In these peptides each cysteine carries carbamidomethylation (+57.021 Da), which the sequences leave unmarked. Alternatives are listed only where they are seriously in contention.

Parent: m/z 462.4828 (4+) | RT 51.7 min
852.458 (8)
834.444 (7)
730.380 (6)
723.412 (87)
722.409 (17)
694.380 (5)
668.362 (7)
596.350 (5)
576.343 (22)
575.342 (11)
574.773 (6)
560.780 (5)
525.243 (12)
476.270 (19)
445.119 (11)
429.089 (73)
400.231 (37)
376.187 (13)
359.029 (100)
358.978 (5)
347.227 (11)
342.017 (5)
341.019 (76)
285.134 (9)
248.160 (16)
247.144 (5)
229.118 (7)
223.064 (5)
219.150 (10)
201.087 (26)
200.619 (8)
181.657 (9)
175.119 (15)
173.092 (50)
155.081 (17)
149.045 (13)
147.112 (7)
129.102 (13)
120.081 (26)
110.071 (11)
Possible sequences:
1. FHGHTQFHGVALDPQR: fairly high
Modified residues: none
Calculated mass: 1845.9023 Da
Precursor mass error: -0.1 ppm
Cleavages seen: 5 of 15
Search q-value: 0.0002
Measured neutral mass: 1845.902 Da
Stretches of unproven order: F1-H2, G3-G9, A11-D13, P14-Q15
What each peak is:
110.071  imm. H
120.081  imm. F
175.119  y1+
200.619  y3++
285.134  b2+
400.231  y3+
525.243  b9++
574.773  b10++

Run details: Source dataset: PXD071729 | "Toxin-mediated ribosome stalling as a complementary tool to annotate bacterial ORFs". Sample organism: Mycobacterium tuberculosis H37Rv. Proteins were subjected to digestion with trypsin. The instrument was Orbitrap Eclipse.